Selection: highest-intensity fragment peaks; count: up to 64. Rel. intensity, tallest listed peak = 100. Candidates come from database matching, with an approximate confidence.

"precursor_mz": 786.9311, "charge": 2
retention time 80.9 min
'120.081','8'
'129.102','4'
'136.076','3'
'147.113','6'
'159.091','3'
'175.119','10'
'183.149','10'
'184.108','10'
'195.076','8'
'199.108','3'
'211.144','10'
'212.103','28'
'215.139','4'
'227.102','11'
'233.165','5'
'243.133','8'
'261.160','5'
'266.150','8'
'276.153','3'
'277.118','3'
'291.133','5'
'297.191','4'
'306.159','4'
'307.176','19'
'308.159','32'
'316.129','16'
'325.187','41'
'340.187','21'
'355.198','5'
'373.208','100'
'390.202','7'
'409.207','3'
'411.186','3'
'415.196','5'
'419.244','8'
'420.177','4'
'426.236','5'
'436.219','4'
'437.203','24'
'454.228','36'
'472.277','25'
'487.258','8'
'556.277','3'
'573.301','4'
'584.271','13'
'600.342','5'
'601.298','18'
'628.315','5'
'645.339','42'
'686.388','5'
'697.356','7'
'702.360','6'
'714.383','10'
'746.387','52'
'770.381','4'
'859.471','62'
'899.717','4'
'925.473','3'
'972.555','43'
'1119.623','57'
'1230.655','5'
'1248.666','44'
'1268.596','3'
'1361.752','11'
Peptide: NPLEFLLTPEIMR - 90%
Mods: none | Calculated mass: 1571.8382 Da | Explained intensity: 77% | Backbone bonds with an ion: 10 of 12 | Observed mass: 1571.848 Da | Stretches of unproven order: N1-P2, P9-E10
Ions assigned: y7 at 859.471 | y9 at 1119.623 | y6 at 746.387 | y10 at 1248.666 | y8 at 972.555 | y5 at 645.339 | b3 at 325.187 | b4 at 454.228 | b3-NH3 at 308.159 | b2 at 212.103 | b4-NH3 at 437.203 | internal PLE at 340.187 | b3-H2O at 307.176 | b5 at 601.298 | b5-NH3 at 584.271 | internal PE at 227.102 | y11 at 1361.752 | y1 at 175.119 | internal PL-CO at 183.149 | internal PL at 211.144 | a2 at 184.108 | b6 at 714.383 | Imm-F at 120.081 | b2-NH3 at 195.076 | y3 at 419.244 | internal PLEF at 487.258 | internal LE at 243.133 | b6-NH3 at 697.356 | internal LEF at 390.202 | y10-H2O at 1230.655 | y5-NH3 at 628.315 | internal PLEFL at 600.342 | internal FL at 261.160 | a6 at 686.388 | internal FL-CO at 233.165 | a4 at 426.236 | a5 at 573.301 | internal LT at 215.139 | y2 at 306.159 | a3 at 297.191 | b4-H2O at 436.219 | internal EF at 277.118 | internal TP at 199.108

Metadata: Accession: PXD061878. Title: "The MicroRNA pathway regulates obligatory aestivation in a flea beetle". Source species: Psylliodes chrysocephalus. Conditions of this sample: material: whole body, adult females (pool of 4). Protease: trypsin. MS instrument: Q Exactive | fragmentation: HCD.